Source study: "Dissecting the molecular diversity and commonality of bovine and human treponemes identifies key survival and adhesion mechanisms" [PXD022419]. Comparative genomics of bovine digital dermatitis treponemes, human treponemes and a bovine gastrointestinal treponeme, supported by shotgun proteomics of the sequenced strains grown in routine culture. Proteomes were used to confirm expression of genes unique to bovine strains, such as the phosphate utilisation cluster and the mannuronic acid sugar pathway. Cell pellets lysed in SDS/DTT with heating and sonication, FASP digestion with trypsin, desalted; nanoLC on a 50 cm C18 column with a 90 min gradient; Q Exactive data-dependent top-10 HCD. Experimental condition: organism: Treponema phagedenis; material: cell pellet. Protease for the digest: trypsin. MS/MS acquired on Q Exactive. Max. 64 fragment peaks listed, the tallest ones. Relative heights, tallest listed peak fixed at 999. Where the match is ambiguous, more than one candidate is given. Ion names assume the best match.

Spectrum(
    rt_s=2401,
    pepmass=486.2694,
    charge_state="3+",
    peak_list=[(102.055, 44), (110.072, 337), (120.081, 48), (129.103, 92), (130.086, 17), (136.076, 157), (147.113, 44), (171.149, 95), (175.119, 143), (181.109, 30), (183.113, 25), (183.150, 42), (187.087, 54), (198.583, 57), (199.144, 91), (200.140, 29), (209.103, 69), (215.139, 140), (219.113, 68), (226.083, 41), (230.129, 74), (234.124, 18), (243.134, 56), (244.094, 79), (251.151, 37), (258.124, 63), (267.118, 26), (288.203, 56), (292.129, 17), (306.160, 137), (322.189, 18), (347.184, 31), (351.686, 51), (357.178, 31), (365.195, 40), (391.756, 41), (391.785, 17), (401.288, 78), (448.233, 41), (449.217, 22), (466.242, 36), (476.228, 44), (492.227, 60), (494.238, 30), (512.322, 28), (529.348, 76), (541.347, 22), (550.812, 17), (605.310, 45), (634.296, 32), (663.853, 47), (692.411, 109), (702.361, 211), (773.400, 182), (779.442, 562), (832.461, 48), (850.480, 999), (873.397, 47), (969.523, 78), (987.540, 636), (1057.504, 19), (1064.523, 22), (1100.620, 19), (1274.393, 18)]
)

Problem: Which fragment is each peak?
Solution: 175.119 (y1 +R); 288.203 (y2 +I); 401.288 (y3 +I); 529.348 (y4 +Q); 692.411 (y5 +Y); 779.442 (y6 +S); 850.480 (y7 +A); 987.540 (y8 +H); 1100.620 (y9 +L); 550.812 (y9²⁺); 243.134 (b2 +IE); 357.178 (b3 +N); 512.322 (y4-NH3); 832.461 (y7-H2O); 969.523 (y8-H2O); 215.139 (a2); 181.109 (HA-CO internal); 209.103 (HA internal); 226.083 (EN-H2O internal); 244.094 (EN internal); 251.151 (LH internal); 292.129 (YQ internal); 322.189 (LHA internal); 365.195 (NLH internal); 494.238 (ENLH internal); 102.055 (immonium E); 110.072 (immonium H); 136.076 (immonium Y)

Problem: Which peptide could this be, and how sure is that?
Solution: IENLHASYQIIR, high
Likely also present: VVAPIADMR [z=2] - 199.144 (b2); 306.160 (y2); 492.227 (y4); 605.310 (y5); 702.361 (y6); 773.400 (y7)